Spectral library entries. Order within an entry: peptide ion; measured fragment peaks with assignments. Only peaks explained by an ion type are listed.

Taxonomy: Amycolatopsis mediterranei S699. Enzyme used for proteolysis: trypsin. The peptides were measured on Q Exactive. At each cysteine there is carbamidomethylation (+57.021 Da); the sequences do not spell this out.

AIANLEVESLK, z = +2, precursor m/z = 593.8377
84.045	55 imm E-H2O
84.081	76 imm K-NH3
86.097	776 imm L/I
102.055	25 imm E
129.102	108 y1-H2O
147.112	86 y1
157.133	1000 a2
158.092	21 internal AN-CO
173.128	48 internal SL-CO
185.128	448 b2
186.087	151 internal AN
200.139	25 internal NL-CO
201.122	59 internal SL
215.139	58 internal LE-CO
228.134	51 internal NL
229.118	22 internal EV
243.134	43 internal LE
256.166	70 b3
299.171	64 internal IAN
347.229	133 y3
353.183	25 b4-NH3
370.207	48 b4
428.212	22 internal ANLE
476.269	155 y4
575.338	193 y5
686.373	26 y6-H2O
704.380	272 y6
817.472	181 y7
931.509	221 y8
984.528	23 y9-H2O
985.510	56 y9-NH3
1002.545	536 y9
Estimated confidence: 99%

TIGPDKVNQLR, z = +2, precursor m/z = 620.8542
86.097	73 imm L/I
101.071	33 imm Q
127.087	41 internal GP-CO
155.082	28 internal GP
175.118	151 y1
187.144	656 a2
215.139	122 b2
270.109	41 internal GPD
288.205	23 y2
379.237	76 y6++
485.278	201 y8++
505.277	75 y9-NH3++
513.787	1000 y9++
530.302	141 y4
570.327	102 y10++
612.342	79 b6
629.370	188 y5
757.469	174 y6
872.483	79 y7
969.552	72 y8
1026.563	446 y9
Estimated confidence: 99%

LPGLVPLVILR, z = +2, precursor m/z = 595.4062
86.097	144 imm L/I
155.082	161 internal PG
175.119	44 y1
183.149	47 a2
211.144	51 b2
268.165	459 b3
353.253	73 a4
367.232	209 internal PGLV
381.249	77 b4
452.323	60 a5
480.318	47 b5
710.492	1000 y6
809.559	177 y7
979.671	242 y9
Estimated confidence: 99%